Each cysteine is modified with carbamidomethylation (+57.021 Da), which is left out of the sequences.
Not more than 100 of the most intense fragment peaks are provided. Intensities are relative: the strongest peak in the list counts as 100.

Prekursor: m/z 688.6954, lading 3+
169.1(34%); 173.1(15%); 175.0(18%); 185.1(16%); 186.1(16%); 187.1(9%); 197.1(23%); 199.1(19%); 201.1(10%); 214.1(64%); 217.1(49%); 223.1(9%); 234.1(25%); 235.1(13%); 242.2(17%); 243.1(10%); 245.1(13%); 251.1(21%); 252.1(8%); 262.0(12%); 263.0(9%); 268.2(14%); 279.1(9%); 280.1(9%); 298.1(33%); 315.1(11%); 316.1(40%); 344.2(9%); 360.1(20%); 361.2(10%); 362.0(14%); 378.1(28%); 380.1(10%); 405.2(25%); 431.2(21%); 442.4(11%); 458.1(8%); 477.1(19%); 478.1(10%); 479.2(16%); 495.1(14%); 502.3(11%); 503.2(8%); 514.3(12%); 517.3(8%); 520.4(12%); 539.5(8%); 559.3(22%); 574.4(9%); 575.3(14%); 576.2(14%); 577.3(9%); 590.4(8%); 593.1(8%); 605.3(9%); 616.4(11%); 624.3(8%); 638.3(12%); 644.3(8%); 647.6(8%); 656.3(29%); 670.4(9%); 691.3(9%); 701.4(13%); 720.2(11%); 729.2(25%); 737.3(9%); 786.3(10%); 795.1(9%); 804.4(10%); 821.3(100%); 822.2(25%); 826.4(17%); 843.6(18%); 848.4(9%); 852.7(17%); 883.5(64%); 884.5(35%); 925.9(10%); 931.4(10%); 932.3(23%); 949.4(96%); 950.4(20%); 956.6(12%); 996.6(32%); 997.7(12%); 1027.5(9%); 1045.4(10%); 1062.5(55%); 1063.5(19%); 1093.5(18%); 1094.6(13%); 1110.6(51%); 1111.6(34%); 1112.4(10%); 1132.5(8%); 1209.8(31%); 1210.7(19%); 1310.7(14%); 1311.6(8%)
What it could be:
1. VNFDDYTVNLGGLK(+8)DHIK(+8) (confident, 99%)
Modified residues: a heavy SILAC label on K14 and a heavy SILAC label on K18; Molecular formula: C80[13C]12H142N20[15N]4O29; Calculated monoisotopic mass: 2063.0659 Da; Error: -0.7 ppm; Source protein: Glutamine--fructose-6-phosphate aminotransferase [isomerizing] 1 (GFPT1, Q06210); Protein's organism: Homo sapiens; Measured neutral mass: 2063.064 Da; Order not fixed by the main ion series: V1-N2, D5-Y6, G12-L13, I17-K18
Peak labels: 186.1 (a2), 197.1 (b2-NH3), 214.1 (b2), 268.2 (y2), 344.2 (b3-NH3), 405.2 (y3), 442.4 (y8²⁺), 458.1 (b4-H2O), 502.3 (y4-H2O), 520.4 (y4), 605.3 (y11²⁺), 638.3 (y5-H2O), 656.3 (y5), 737.3 (y13²⁺ or b6-NH3), 795.1 (y14²⁺), 821.3 (b15-H2O²⁺), 826.4 (y7), 852.7 (y15²⁺), 883.5 (y8), 884.5 (y8+i), 925.9 (y16²⁺), 996.6 (y9), 997.7 (y9+i), 1110.6 (y10), 1111.6 (y10+i), 1209.8 (y11), 1210.7 (y11+i), 1310.7 (y12), 1311.6 (y12+i)

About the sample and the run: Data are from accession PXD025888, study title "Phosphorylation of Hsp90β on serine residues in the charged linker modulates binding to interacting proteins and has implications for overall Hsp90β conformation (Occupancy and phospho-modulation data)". Species sampled: Homo sapiens. Acquisition was done on Orbitrap Fusion. Low-resolution MS/MS; allow 0.5 m/z on fragment masses.